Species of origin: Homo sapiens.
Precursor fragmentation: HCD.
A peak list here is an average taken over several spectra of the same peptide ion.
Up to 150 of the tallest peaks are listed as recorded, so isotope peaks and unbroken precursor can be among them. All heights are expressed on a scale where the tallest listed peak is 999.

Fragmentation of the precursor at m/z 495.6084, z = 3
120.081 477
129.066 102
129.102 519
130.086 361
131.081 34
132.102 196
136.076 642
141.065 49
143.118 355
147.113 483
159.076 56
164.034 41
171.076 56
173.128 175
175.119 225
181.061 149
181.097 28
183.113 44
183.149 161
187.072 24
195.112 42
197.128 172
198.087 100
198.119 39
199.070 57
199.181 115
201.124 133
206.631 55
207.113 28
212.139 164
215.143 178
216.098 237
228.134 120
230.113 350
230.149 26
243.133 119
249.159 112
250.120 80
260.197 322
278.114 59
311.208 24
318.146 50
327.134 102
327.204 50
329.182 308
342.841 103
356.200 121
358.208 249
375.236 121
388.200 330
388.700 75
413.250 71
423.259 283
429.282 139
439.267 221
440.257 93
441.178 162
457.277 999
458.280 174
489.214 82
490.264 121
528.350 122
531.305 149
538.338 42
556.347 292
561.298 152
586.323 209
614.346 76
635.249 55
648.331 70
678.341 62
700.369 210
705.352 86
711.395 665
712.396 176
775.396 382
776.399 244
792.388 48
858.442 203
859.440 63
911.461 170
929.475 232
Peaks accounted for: y1-H2O = 129.102; y1-NH3 = 130.086; imm. Y = 136.076; y1 = 147.113; int VAG = 228.134; int AGT = 230.113; b2 = 230.149; y2 = 260.197; int QVV = 327.204; int TQV = 329.182; b3 = 358.208; y3 = 423.259; a4 = 429.282; b4-H2O = 439.267; b4-NH3 = 440.257; int NYY = 441.178; b4 = 457.277; b4 isotope = 458.280; a5 = 528.350; b5-H2O = 538.338; b5 = 556.347; y4 = 586.323; y5 = 700.369; y7 = 858.442; y7 isotope = 859.440; y8-H2O = 911.461; y8 = 929.475
Hits:
* KTQVVAGTNYYIK [almost certain, 99%]
Molecular formula: C68H109N17O20
Matched intensity: 49%
Bond coverage: 10 of 12
Protein: Cystatin-A (CSTA, P01040)